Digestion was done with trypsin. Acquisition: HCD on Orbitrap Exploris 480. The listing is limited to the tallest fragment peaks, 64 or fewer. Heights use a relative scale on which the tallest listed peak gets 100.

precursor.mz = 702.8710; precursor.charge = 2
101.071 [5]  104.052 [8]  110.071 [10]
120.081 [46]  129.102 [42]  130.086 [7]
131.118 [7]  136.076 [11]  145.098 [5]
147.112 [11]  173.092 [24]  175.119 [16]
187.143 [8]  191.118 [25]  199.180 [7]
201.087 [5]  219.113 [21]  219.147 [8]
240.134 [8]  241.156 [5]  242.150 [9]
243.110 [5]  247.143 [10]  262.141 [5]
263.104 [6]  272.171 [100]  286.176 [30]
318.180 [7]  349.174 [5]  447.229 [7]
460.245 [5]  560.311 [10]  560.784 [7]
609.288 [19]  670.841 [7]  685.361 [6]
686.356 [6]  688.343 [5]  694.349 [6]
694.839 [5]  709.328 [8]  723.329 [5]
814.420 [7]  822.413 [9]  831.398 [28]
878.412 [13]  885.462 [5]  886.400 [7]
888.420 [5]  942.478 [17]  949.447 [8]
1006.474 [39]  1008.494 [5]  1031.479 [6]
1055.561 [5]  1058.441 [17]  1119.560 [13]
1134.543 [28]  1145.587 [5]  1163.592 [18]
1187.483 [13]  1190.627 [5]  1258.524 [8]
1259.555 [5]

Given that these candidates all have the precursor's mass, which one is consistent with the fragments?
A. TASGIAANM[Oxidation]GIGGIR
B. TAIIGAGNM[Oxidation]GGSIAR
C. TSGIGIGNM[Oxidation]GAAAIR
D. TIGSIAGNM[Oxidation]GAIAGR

The answer is B. Tally of matched b and y ions: 4 for A, 8 for B, 1 for C and 1 for D.

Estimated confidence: 90%
Fragment ions:
m/z 175.119: y1 +R
m/z 560.311: y6
m/z 878.412: y9 +GNM[Oxidation]
m/z 949.447: y10 +A
m/z 1006.474: y11 +G
m/z 1119.560: y12 +I
m/z 173.092: b2 +TA
m/z 286.176: b3 +I
m/z 814.420: y9-CH4SO
m/z 942.478: y11-CH4SO
m/z 1055.561: y12-CH4SO
m/z 145.098: a2
m/z 694.349: prec-NH3 2+
m/z 242.150: internal IGA
m/z 243.110: internal AGN
m/z 104.052: Imm-M